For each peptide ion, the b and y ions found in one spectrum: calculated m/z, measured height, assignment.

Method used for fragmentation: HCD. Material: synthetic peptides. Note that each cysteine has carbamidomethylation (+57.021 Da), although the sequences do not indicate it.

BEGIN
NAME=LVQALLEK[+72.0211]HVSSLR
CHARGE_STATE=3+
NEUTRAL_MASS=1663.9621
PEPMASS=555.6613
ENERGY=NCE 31
* 175.119   33.0 = y1
* 213.160   64.0 = b2
* 288.203   27.6 = y2
* 341.218   28.0 = b3
* 349.701   17.1 = y6^2+
* 375.235   11.9 = y3
* 412.255   8.4 = b4
* 449.759   42.1 = y7^2+
* 462.267   90.8 = y4
* 484.295   2.1 = b8^2+
* 514.280   30.1 = y8^2+
* 525.340   1.0 = b5
* 561.336   41.2 = y5
* 570.822   100.0 = y9^2+
* 627.364   56.3 = y10^2+
* 662.883   35.3 = y11^2+
* 689.390   3.6 = b12^2+
* 698.394   60.4 = y6
* 726.912   55.2 = y12^2+
* 776.446   11.1 = y13^2+
* 898.510   23.0 = y7
* 1027.553   38.4 = y8
* 1140.637   26.7 = y9
* 1253.721   15.7 = y10
END

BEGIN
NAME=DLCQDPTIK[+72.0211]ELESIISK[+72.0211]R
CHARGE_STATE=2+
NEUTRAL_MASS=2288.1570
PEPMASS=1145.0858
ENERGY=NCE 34
* 175.119   26.6 = y1
* 229.118   17.4 = b2
* 375.235   8.6 = y2
* 462.267   54.1 = y3
* 575.351   36.3 = y4
* 688.435   10.8 = y5
* 775.467   51.5 = y6
* 904.510   32.2 = y7
* 1017.594   44.0 = y8
* 1146.636   60.4 = y9
* 1346.753   100.0 = y10
* 1459.837   21.7 = y11
* 1560.884   9.7 = y12
* 1657.937   90.2 = y13
* 1772.964   13.5 = y14
* 1901.023   2.8 = y15
END

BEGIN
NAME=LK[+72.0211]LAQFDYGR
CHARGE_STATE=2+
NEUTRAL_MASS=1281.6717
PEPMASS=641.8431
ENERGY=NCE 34
* 175.119   7.5 = y1
* 232.140   4.7 = y2
* 314.207   50.8 = b2
* 395.204   32.8 = y3
* 427.292   10.5 = b3
* 498.329   1.8 = b4
* 510.231   6.5 = y4
* 585.301   1.0 = y9^2+
* 657.299   13.8 = y5
* 785.358   19.7 = y6
* 856.395   63.1 = y7
* 969.479   100.0 = y8
* 1169.595   5.8 = y9
END

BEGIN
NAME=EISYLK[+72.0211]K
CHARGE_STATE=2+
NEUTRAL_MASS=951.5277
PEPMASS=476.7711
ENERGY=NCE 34
* 147.113   97.1 = y1
* 243.134   16.9 = b2
* 312.192   13.6 = y4^2+
* 330.166   12.2 = b3
* 347.229   100.0 = y2
* 355.708   29.2 = y5^2+
* 460.313   79.9 = y3
* 623.376   20.8 = y4
* 710.408   85.7 = y5
* 806.429   4.2 = b6
* 823.492   3.8 = y6
END

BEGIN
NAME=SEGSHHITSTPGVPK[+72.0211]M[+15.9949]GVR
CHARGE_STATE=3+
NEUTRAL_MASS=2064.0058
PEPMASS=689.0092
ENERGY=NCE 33
* 175.119   49.8 = y1
* 274.187   6.4 = y2
* 388.210   56.8 = y6^2+
* 478.244   7.8 = y4
* 514.781   17.0 = y9^2+
* 519.236   7.2 = b10^2+
* 596.273   11.1 = b12^2+
* 635.253   24.5 = b6
* 748.337   16.3 = b7
* 775.413   100.0 = y6
* 849.385   11.1 = b8
* 931.503   7.4 = y8
* 1028.556   30.2 = y9
* 1037.465   10.7 = b10
* 1191.539   10.7 = b12
END

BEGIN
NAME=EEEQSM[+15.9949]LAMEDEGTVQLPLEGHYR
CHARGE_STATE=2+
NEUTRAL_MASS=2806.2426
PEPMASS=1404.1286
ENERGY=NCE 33
* 175.119   36.0 = y1
* 259.092   100.0 = b2
* 388.135   73.9 = b3
* 516.194   45.1 = b4
END

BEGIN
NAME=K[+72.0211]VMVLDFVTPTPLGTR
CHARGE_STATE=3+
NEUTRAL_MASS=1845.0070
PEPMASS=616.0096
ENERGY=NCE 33
* 175.119   10.7 = y1
* 272.166   12.2 = y5^2+
* 300.192   14.9 = b2
* 322.690   3.2 = y6^2+
* 333.188   6.2 = y3
* 371.216   8.3 = y7^2+
* 421.740   7.4 = y8^2+
* 431.232   18.1 = b3
* 446.272   3.5 = y4
* 530.301   14.0 = b4
* 543.325   44.9 = y5
* 553.302   3.0 = b9^2+
* 643.385   5.8 = b5
* 644.373   11.8 = y6
* 741.425   100.0 = y7
* 758.412   25.3 = b6
* 842.473   37.4 = y8
* 905.480   12.6 = b7
* 941.541   3.3 = y9
END

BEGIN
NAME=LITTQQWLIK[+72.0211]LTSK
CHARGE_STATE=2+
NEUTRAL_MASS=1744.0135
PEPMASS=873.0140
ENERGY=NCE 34
* 147.113   24.5 = y1
* 227.175   98.3 = b2
* 234.145   33.2 = y2
* 328.223   24.6 = b3
* 335.193   56.0 = y3
* 448.277   49.0 = y4
* 557.329   7.3 = b5
* 648.393   100.0 = y5
* 685.388   6.5 = b6
* 761.477   77.9 = y6
* 871.467   12.7 = b7
* 874.561   73.3 = y7
* 1060.640   79.7 = y8
* 1188.699   52.1 = y9
* 1316.757   23.9 = y10
* 1417.805   16.1 = y11
* 1518.853   21.2 = y12
END